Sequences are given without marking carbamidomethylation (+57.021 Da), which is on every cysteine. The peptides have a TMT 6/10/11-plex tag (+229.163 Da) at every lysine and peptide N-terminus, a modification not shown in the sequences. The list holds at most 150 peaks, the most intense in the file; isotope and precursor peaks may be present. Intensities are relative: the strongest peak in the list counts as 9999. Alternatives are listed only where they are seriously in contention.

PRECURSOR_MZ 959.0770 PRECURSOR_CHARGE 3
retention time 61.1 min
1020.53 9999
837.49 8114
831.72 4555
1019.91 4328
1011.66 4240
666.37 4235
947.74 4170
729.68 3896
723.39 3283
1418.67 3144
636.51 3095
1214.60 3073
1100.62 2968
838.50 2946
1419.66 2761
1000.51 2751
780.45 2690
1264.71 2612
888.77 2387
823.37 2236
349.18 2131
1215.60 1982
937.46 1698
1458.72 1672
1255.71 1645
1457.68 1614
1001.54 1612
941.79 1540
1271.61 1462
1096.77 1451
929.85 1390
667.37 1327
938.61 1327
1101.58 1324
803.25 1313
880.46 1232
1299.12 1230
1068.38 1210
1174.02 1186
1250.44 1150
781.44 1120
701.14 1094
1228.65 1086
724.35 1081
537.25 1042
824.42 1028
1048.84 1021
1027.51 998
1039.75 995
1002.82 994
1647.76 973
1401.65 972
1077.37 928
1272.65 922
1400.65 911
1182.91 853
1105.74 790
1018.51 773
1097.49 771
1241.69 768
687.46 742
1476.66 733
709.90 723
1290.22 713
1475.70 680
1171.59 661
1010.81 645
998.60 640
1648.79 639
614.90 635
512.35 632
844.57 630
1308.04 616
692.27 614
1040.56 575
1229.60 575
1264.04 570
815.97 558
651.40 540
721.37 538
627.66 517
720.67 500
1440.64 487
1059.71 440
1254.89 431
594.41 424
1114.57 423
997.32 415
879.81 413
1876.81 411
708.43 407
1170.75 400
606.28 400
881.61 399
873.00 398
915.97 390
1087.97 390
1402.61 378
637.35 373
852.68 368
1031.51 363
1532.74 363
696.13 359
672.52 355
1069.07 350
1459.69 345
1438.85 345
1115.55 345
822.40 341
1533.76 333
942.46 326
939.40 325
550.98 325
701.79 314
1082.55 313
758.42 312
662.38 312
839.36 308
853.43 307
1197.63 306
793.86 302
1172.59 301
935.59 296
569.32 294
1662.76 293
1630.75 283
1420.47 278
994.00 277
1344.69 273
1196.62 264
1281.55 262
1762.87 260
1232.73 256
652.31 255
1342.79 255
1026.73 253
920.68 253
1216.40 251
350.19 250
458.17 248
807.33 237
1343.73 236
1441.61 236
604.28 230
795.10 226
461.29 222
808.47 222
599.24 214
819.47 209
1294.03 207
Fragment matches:
| m/z | ion |
|---|---|
| 349.18 | y3 |
| 512.35 | y4 |
| 569.32 | y5 |
| 666.37 | y6 |
| 723.39 | y7 |
| 780.45 | y8 |
| 837.49 | y9 |
| 1000.51 | y10 |
| 1114.57 | y11 |
| 1171.59 | y12 |
| 1228.65 | y13 |
| 672.52 | y14++ |
| 1400.65 | y15 |
| 701.14 | y15++ |
| 1457.68 | y16 |
| 729.68 | y16++ |
| 803.25 | y17++ |
| 831.72 | y18++ |
| 888.77 | y19++ |
| 998.60 | y21++ |
| 537.25 | b3 |
| 594.41 | b4 |
| 651.40 | b5 |
| 708.43 | b6 |
| 823.37 | b7 |
| 880.46 | b8 |
| 937.46 | b9 |
| 1100.62 | b10 |
| 1214.60 | b11 |
| 1271.61 | b12 |
| 636.51 | b12++ |
| 1418.67 | b13 |
| 1475.70 | b14 |
| 1532.74 | b15 |
| 1647.76 | b16 |
| 1019.91 | b20++ |
| 1048.84 | b21++ |
| 1077.37 | b22++ |
| 1182.91 | b25++ |
| 1264.04 | b26++ |
| 819.47 | y9-H2O |
| 1082.55 | b10-H2O |
| 1401.65 | b13-NH3 |
| 1039.75 | b21-H2O++ |
| 1096.77 | b23-H2O++ |
| 350.19 | y3 13C |
| 652.31 | b5 13C |
| 667.37 | y6 13C |
| 724.35 | y7 13C |
| 781.44 | y8 13C |
| 838.50 | y9 13C |
| 1001.54 | y10 13C |
| 1101.58 | b10 13C |
| 1115.55 | y11 13C |
| 1172.59 | y12 13C |
| 1215.60 | b11 13C |
| 1229.60 | y13 13C |
| 1272.65 | b12 13C |
| 1402.61 | b13-NH3 13C |
| 1419.66 | b13 13C |
| 1476.66 | b14 13C |
| 1533.76 | b15 13C |
| 1648.79 | b16 13C |
Assignment: GSYGGGDGGYNGFGGDGGNYGGGPGYSSR (0.99)
Modifications: only the fixed ones
Elemental formula: C119[13C]4H168N35[15N]O45
Theoretical neutral mass: 2874.2069 Da
Precursor error: +0.8 ppm
Matched intensity: 60%
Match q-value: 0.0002
From protein: Heterogeneous nuclear ribonucleoprotein A3 (HNRNPA3, P51991)
Position in protein: 258-286
Neutral mass: 2874.209 Da
Order not shown by the fragments: G1-Y3, S27-R29

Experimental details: The analysed material came from Homo sapiens. Sample details: run type: fraction series; strain: Jurkat; material: cells; health: T-cell acute lymphoblastic leukemia cell line; time: 4 hours; tmt channels: vehicle (DMSO) x3, ALV1 1 µM, ALV2 1 µM; fraction: 15. Protein digestion was performed with trypsin. Mass spectrometer Orbitrap Fusion Lumos, fragmentation CID. MS2 resolution: low (0.5 m/z tolerance).